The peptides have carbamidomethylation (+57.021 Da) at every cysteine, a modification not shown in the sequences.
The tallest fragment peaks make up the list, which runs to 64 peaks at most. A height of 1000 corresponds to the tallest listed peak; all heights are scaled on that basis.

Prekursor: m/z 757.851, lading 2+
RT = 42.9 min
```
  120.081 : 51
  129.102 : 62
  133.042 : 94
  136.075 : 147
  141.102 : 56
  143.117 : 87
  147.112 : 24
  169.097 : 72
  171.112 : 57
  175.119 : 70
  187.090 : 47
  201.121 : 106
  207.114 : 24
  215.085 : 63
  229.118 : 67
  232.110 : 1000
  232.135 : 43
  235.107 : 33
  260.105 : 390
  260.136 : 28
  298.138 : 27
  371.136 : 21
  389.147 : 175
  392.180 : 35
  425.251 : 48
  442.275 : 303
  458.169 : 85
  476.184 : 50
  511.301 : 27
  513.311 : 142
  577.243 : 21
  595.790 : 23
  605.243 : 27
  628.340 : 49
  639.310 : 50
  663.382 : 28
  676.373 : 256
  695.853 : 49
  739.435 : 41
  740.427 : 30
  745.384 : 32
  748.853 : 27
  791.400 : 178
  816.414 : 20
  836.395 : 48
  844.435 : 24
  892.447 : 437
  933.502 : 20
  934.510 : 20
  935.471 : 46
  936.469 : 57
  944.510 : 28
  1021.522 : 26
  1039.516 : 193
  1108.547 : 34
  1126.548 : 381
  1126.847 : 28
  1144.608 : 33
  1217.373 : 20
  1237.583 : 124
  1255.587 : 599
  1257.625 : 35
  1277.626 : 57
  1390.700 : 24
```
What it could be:
#1 CVESFTDYAPLGR	99%
Mods: only the fixed ones | Explained intensity: 80% | Protein: Elongation factor 1-alpha (eef-1A.1, P53013) | Position in protein: 411-423 | Protein's organism: Caenorhabditis elegans | Neutral mass: 1513.687 Da | Termini: one end was not made by the enzyme | Order taken from the database: C1-V2, P10-G12
Peak labels:
```
  120.081 : 51 imm(F)
  129.102 : 62 unknown
  133.042 : 94 a1
  136.075 : 147 imm(Y)
  141.102 : 56 int(AP-28)
  143.117 : 87 int(LG-28)
  147.112 : 24 unknown
  169.097 : 72 int(AP)
  171.112 : 57 int(LG)
  175.119 : 70 y1
  187.090 : 47 unknown
  201.121 : 106 int(VE-28)
  207.114 : 24 int(SF-28)
  215.085 : 63 unknown
  229.118 : 67 int(VE)
  232.110 : 1000 a2
  232.135 : 43 unknown
  235.107 : 33 int(SF)
  260.105 : 390 b2
  260.136 : 28 unknown
  298.138 : 27 unknown
  371.136 : 21 b3-18
  389.147 : 175 b3
  392.180 : 35 unknown
  425.251 : 48 y4-17
  442.275 : 303 y4
  458.169 : 85 b4-18
  476.184 : 50 unknown
  511.301 : 27 unknown
  513.311 : 142 y5
  577.243 : 21 unknown
  595.790 : 23 unknown
  605.243 : 27 unknown
  628.340 : 49 unknown
  639.310 : 50 unknown
  663.382 : 28 unknown
  676.373 : 256 y6
  695.853 : 49 unknown
  739.435 : 41 unknown
  740.427 : 30 unknown
  745.384 : 32 unknown
  748.853 : 27 unknown
  791.400 : 178 y7
  816.414 : 20 unknown
  836.395 : 48 unknown
  844.435 : 24 unknown
  892.447 : 437 y8
  933.502 : 20 unknown
  934.510 : 20 unknown
  935.471 : 46 unknown
  936.469 : 57 unknown
  944.510 : 28 unknown
  1021.522 : 26 unknown
  1039.516 : 193 y9
  1108.547 : 34 unknown
  1126.548 : 381 y10
  1126.847 : 28 unknown
  1144.608 : 33 unknown
  1217.373 : 20 unknown
  1237.583 : 124 y11-18
  1255.587 : 599 y11
  1257.625 : 35 unknown
  1277.626 : 57 unknown
  1390.700 : 24 unknown
```

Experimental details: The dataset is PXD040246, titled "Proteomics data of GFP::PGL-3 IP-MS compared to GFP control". Organism of origin: Caenorhabditis elegans. The sample: material: embryos; treatment: heat stress (26 °C); extract: GFP-Trap immunoprecipitation. The digestion used trypsin. Note that the data were acquired on Orbitrap Exploris 480 with HCD fragmentation.